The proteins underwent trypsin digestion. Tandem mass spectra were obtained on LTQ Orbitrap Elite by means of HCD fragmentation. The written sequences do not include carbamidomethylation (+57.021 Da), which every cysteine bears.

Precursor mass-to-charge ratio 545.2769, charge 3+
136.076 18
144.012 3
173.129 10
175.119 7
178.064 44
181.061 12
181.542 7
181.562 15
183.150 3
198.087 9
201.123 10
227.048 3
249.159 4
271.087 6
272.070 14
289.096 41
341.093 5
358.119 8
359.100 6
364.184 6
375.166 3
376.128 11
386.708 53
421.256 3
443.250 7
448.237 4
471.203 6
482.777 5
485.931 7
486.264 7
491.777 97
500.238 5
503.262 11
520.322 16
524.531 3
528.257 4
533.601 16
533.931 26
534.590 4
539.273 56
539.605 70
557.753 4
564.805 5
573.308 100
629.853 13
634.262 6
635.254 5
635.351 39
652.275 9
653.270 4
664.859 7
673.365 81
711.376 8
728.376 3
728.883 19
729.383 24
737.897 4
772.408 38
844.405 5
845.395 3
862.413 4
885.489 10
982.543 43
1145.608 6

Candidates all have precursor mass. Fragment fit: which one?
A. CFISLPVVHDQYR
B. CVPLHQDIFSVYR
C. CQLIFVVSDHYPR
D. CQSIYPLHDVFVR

D. b and y ions with a match: 1 for A, 1 for B, 3 for C and 20 for D.

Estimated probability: 99%
Interpreted peaks:
mz,ion
136.076,immonium Y
173.129,internal SI-CO
175.119,y(1)
201.123,internal SI
271.087,b(2)-H2O
272.070,b(2)-NH3
289.096,b(2)
358.119,b(3)-H2O
359.100,b(3)-NH3
364.184,internal SIY
376.128,b(3)
386.708,y(6)(2+)
421.256,y(3)
443.250,y(7)(2+)
471.203,b(4)-H2O
491.777,y(8)(2+)
500.238,b(8)(2+)
520.322,y(4)
539.273,precursor-H2O(3+)
539.605,precursor-NH3(3+)
557.753,b(9)(2+)
573.308,y(9)(2+)
629.853,y(10)(2+)
634.262,b(5)-H2O
635.254,b(5)-NH3
635.351,y(5)
652.275,b(5)
664.859,y(11)-NH3(2+)
673.365,y(11)(2+)
728.883,y(12)-NH3(2+)
729.383,y(12)-NH3(2+) iso1
772.408,y(6)
844.405,b(7)-H2O
862.413,b(7)
885.489,y(7)
982.543,y(8)
1145.608,y(9)